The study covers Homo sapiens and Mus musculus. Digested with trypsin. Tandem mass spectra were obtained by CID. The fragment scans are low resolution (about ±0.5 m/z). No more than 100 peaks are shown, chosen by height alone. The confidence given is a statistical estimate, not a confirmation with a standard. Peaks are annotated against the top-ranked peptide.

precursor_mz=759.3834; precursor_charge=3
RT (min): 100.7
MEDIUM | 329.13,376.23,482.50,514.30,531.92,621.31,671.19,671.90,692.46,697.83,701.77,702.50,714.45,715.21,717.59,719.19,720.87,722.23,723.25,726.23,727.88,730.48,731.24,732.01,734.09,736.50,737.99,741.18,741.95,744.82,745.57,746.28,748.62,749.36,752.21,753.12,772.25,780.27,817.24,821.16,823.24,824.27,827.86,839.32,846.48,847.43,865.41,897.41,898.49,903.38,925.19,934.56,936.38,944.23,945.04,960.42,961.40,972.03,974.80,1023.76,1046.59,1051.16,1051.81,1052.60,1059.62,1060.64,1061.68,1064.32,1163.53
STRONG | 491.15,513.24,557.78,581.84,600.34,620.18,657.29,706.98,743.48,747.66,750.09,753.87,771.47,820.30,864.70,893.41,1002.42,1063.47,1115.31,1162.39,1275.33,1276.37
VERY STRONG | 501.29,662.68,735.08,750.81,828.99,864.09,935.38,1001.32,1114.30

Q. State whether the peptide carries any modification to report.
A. Yes; a TMT 6/10/11-plex tag on the N-terminus.

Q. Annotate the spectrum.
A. y4 491.15, y5 620.18, y6 735.08, y7 864.09, y8 1001.32, y8^2+ 501.29, y9 1114.30, y9^2+ 557.78, y11^2+ 671.19, b1 329.13, b3 513.24, b4 600.34, b5 657.29, b6 820.30, b7 935.38, b8 1063.47, b9 1162.39, b9^2+ 581.84, b11^2+ 706.98, b12^2+ 771.47, b13^2+ 828.99, b14^2+ 893.41, b3 iso1 514.30, y5 iso1 621.31, b6 iso1 821.16, b7 iso1 936.38, y8 iso1 1002.42, b8 iso1 1064.32, y9 iso1 1115.31, b9 iso1 1163.53

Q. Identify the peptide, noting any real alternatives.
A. (tmt)-VALSGYDQVLHEDETTNR, probability 99%